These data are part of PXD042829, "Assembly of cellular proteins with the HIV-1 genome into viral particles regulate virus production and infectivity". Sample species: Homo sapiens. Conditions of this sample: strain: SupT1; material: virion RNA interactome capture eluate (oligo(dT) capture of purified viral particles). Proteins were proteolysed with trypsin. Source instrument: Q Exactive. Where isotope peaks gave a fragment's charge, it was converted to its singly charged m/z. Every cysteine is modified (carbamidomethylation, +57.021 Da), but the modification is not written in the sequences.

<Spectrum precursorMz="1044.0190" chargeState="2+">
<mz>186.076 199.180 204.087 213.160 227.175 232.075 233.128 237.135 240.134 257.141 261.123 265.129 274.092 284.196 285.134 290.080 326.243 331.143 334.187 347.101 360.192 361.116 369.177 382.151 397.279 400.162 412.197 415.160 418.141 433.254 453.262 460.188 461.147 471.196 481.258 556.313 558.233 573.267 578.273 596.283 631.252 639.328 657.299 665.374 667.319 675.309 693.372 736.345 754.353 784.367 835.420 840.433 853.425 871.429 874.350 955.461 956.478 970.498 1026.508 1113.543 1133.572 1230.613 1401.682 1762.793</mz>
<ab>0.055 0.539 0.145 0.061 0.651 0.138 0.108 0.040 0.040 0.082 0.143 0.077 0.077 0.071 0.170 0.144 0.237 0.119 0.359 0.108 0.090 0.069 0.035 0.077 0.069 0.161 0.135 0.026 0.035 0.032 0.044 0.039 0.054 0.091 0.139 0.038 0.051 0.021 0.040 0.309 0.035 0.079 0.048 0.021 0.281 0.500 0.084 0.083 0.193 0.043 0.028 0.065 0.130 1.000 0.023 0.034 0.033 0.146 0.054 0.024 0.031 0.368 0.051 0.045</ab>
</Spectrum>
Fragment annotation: 675.309 = y6; 871.429 = y8; 970.498 = y9; 1230.613 = y11; 1401.682 = y13; 227.175 = b2; 326.243 = b3; 397.279 = b4; 657.299 = y6-H2O; 853.425 = y8-H2O; 199.180 = a2; 213.160 = int. IV; 232.075 = int. AC; 233.128 = int. PY-CO; 237.135 = int. VH; 257.141 = int. HF-CO; 261.123 = int. PY; 284.196 = int. IVA; 285.134 = int. HF; 290.080 = int. CE; 331.143 = int. VAC; 334.187 = int. PVH; 347.101 = int. CEG; 360.192 = int. PYV; 361.116 = int. ACE; 400.162 = int. HFD; 418.141 = int. ACEG; 433.254 = int. VPVH; 460.188 = int. VACE; 461.147 = int. CEGN; 471.196 = int. HFDA; 481.258 = int. PVHF; 556.313 = int. PYVPV; 596.283 = int. PVHFD; 667.319 = int. PVHFDA; 693.372 = int. PYVPVH
Best candidate: IIVACEGNPYVPVHFDASV, 0.99
Molecular formula: C95H143N23O28S | Calculated monoisotopic mass: 2086.0194 Da | Error: +2.0 ppm | Bond coverage: 8 of 18 | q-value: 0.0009 | Protein match: Ribonuclease pancreatic (RNASE1, P61823) | Species: Bos taurus | Measured neutral mass: 2086.023 Da